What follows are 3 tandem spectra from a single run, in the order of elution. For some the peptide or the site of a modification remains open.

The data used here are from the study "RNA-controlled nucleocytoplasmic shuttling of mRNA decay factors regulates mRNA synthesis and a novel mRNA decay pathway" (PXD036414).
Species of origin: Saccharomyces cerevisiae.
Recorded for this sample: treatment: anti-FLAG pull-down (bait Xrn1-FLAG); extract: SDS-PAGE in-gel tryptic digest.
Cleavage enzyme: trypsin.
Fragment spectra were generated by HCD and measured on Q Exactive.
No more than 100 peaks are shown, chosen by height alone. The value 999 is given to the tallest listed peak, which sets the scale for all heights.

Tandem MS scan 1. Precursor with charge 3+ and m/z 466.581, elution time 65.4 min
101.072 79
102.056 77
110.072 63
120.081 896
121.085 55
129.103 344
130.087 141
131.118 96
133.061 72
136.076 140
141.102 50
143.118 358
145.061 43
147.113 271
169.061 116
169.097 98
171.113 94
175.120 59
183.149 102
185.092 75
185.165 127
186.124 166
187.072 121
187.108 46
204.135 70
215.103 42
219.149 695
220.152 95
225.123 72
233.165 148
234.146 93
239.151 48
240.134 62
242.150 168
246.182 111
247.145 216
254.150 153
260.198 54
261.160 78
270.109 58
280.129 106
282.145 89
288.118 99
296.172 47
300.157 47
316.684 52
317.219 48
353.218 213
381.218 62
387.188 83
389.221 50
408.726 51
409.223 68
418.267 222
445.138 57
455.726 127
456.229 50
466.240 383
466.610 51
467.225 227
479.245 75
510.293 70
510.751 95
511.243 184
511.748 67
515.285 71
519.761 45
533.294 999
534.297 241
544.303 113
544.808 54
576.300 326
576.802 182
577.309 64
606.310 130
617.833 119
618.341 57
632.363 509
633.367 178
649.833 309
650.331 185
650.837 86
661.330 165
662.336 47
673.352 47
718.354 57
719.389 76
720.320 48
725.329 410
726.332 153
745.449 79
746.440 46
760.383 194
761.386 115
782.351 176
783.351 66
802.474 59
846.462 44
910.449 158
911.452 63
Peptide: VFLQK[Carbamidomethyl]PYNM[Oxidation]GK (prob. 0.70)
Assigned peaks: imm. Q 101.072, imm. F 120.081, imm. F 13C 121.085, y1-18 129.103, y1-17 130.087, imm. Y 136.076, y1 147.113, y2-18 186.124, y2-17 187.108, y2 204.135, a2 219.149, a2 13C 220.152, b2 247.145, internal FLQ 389.221, y7^2 455.726, y7^2 13C 456.229, y8-17^2 511.243, y8-17^2 13C 511.748, b8-18^2 515.285, y8^2 519.761, y9-64^2 544.303, y9-64^2 13C 544.808, y9^2 576.300, y9^2 13C 576.802, y10-64^2 617.833, y10-64^2 13C 618.341, y10^2 649.833, y10^2 13C 650.331, y10^2 13C2 650.837, y6-64 661.330, y6-64 13C 662.336, y6 725.329, y6 13C 726.332, y7 910.449, y7 13C 911.452

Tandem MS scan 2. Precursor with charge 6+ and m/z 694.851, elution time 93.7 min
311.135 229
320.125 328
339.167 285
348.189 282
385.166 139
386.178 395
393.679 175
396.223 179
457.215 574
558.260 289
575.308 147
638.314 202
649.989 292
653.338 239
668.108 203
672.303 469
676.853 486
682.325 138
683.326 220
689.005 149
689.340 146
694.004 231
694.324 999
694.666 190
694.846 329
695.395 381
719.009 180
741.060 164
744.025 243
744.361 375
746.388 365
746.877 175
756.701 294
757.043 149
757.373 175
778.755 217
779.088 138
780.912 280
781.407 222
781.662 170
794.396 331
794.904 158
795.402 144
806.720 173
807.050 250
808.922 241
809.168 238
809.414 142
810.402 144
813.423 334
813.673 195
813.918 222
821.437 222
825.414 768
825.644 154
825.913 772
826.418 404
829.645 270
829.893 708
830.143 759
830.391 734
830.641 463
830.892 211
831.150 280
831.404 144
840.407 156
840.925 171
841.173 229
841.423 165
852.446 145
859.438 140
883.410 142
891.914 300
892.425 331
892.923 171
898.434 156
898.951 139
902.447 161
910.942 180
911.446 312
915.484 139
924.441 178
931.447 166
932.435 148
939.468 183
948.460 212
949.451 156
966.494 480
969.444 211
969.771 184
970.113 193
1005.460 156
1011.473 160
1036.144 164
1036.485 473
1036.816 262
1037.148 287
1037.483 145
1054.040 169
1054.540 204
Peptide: RNDATNNQELDKNSTELLNYLKPKPLNDGYENISNK with an M+1 precursor (prob. 0.80); or RNDATNNQELDKN[Deamidated]STELLNYLKPKPLNDGYENISNK (prob. 0.05)
Deamidation and a 13C precursor both add about 1 Da.
Assigned peaks for the first candidate: y3 348.189, b7-17^2 385.166, b3 386.178, b7^2 393.679, b4 457.215, b5 558.260, y5 575.308, b6 672.303, y12^2 682.325, y13^2 746.388, y21^3 821.437, y16^2 915.484, y8 924.441, b25^3 966.494, y18^2 1054.040, y18^2 13C 1054.540

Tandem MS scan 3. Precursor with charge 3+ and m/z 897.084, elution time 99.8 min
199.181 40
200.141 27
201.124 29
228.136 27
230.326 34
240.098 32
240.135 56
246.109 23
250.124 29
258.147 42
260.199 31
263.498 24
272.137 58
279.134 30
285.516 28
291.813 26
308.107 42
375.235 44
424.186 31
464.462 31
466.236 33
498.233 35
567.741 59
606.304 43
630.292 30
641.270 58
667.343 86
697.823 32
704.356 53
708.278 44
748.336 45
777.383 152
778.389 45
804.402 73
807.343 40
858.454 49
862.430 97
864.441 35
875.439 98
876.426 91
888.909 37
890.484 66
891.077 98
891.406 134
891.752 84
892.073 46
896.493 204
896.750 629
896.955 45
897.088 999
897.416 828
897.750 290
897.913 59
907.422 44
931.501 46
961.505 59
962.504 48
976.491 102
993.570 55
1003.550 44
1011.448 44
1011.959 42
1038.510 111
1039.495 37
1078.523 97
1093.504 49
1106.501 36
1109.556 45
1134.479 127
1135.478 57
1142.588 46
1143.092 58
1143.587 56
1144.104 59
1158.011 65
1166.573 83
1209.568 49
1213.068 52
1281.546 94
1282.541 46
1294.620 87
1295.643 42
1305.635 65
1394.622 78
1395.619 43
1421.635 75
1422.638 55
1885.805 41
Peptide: RDPESYQEEFLQQYAHYESLR with an M+1 precursor (prob. 0.99)
Mods: none
Bond coverage: 12 of 20
Order taken from the database: R1-D2, P3-E4, S5-Y6, Q7-E9, Y17-E18, S19-R21
Assigned peaks: b2 272.137, y3 375.235, b4 498.233, b9^2 567.741, b10^2 641.270, y5 667.343, b11^2 697.823, y11^2 704.356, b6 748.336, y6 804.402, y7 875.439, prec-17^3 891.077, prec-17^3 13C 891.406, prec^3 896.750, prec^3 13C 897.088, prec^3 13C2 897.416, prec^3 13C3 897.750, b14^2 907.422, b16^2 1011.448, y8 1038.510, b9 1134.479, b9 13C 1135.478, y9 1166.573, b10 1281.546, b10 13C 1282.541, y10 1294.620, b11 1394.622, b11 13C 1395.619